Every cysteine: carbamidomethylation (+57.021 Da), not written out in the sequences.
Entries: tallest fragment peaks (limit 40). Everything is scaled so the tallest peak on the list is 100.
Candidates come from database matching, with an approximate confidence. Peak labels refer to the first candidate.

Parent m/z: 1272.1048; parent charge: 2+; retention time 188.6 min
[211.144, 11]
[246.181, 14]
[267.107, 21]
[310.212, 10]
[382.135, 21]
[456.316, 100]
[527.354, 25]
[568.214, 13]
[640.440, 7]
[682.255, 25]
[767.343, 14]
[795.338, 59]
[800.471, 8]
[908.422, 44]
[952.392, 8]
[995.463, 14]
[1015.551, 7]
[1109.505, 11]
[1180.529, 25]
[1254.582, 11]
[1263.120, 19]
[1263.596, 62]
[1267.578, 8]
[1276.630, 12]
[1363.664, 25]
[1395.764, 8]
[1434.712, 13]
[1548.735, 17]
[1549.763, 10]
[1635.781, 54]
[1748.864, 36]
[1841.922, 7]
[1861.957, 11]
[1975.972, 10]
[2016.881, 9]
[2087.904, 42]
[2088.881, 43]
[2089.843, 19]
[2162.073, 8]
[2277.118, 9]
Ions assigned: y4 456.316; parent-NH3^2+ 1263.596; b6 795.338; y15 1635.781; b7 908.422; b18 2087.904; y16 1748.864; b5 682.255; y12 1363.664; b10 1180.529; y5 527.354; b2 267.107; b3 382.135; parent-H2O^2+ 1263.120; y14 1548.735; y2 246.181; b8 995.463; a6 767.343; b4 568.214; y13 1434.712; y11 1276.630; y17 1861.957; int PI 211.144; b9 1109.505; y18 1975.972; int PIV 310.212; b17 2016.881; y20 2277.118; y19 2162.073; b11 1267.578; b16^2+ 952.392; y7 800.471; y9 1015.551; y6 640.440
Match: HEDWNILSNASCTTNCLAPIVK (prob. 99%)
Chemical formula: C108H171N31O36S2
Calculated monoisotopic mass: 2542.1944 Da
Precursor error: +0.2 ppm
Matched intensity: 89%
Bonds covered: 16 of 21
Precursor neutral mass: 2542.195 Da

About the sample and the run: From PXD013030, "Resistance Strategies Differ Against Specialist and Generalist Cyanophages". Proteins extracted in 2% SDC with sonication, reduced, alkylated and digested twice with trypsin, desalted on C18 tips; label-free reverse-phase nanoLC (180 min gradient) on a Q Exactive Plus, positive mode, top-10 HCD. Sample details: organism: Synechococcus; treatment: cyanophage infection. Enzymatic digestion was performed using trypsin. Fragmentation by HCD.